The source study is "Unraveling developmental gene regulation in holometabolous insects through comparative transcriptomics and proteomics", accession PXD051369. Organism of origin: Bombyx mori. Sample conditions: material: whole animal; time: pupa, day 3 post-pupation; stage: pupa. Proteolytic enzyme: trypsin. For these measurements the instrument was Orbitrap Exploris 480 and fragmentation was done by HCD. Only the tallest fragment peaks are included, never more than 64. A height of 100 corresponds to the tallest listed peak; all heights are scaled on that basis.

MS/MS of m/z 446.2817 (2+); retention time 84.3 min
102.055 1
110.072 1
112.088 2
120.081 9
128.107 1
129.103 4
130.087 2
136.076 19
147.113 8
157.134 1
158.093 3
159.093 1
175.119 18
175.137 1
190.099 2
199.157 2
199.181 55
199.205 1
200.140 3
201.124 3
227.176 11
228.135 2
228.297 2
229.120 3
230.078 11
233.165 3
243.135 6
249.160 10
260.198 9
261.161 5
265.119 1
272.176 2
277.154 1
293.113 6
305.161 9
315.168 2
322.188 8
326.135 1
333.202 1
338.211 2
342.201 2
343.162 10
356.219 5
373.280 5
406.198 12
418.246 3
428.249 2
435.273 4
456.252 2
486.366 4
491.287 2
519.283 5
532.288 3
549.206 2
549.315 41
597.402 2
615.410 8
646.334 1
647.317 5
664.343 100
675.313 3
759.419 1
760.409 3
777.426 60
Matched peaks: y1 +K 147.113; y2 +L 260.198; y3 +L 373.280; y4 +L 486.366; y5 +E 615.410; b2 +IY 277.154; b3 +E 406.198; b4 +L 519.283; y1-H2O 129.103; y1-NH3 130.087; y5-H2O 597.402; a2 249.160; a4 491.287; immonium E 102.055; immonium Y 136.076
ID: IYELLLK
ID confidence: leaning, 80%
Alternatives: LYELLLK [doubtful, 10%]
Leucine and isoleucine cannot be told apart here.
Neutral mass: 890.549 Da
Probably mixed in: ILDNIFR, charge 2, m/z 445.76; its peaks: y1 175.119; b2 227.176; y2 322.188; b3 342.201; y3 435.273; y4 549.315; y5 664.343; y6 777.426